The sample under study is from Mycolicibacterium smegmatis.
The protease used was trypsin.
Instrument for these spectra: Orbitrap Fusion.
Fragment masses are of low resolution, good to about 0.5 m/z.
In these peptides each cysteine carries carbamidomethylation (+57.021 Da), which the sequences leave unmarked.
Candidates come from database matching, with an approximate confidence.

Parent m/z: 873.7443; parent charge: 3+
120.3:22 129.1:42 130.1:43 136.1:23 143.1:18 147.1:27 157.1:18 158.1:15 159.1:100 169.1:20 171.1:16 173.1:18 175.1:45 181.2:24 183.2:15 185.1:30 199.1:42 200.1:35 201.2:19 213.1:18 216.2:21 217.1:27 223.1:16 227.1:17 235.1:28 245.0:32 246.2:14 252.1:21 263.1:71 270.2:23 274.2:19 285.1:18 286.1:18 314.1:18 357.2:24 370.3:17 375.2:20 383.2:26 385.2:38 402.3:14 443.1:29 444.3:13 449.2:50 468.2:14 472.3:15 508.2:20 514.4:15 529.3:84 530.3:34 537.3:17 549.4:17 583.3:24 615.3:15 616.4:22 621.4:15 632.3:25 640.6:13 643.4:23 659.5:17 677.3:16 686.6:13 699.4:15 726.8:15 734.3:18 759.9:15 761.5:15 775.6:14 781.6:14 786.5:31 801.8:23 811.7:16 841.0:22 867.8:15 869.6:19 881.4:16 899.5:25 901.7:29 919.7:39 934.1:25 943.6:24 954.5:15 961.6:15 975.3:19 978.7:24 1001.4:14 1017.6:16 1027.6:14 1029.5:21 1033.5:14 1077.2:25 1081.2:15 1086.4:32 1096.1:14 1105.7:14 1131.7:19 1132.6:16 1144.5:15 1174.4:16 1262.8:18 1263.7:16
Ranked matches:
- M(+15.99)DWSQAFDSWSPHELSGIPTALK - near certain
Modified residues: oxidation on M1
Formula: C118H171N29O37S
Precursor mass error: -0.0 ppm
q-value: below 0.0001
Protein match: FAD dependent oxidoreductase (MSMEI_0621, I7FWQ6)
Residues: 401-423
Species: Mycolicibacterium smegmatis
Stretches of unproven order: M1-D2, S4-Q5, A6-F7, D8-S11, H13-E14, G17-I18, P19-L22
Identified fragments: 159.1: imm(W), 529.3: y5, 263.1: b2, 449.2: b3, 129.1: y1-H2O, 530.3: y5 13C, 1086.4: y20++, 245.0: b2-H2O, 786.5: y8, 235.1: a2, 147.1: y1, 899.5: y9, 583.3: y11++, 978.7: y18++, 508.2: a4, 869.6: y16++, 1262.8: y12, 1263.7: y12 13C, 699.4: y7, 867.8: precursor-H2O+++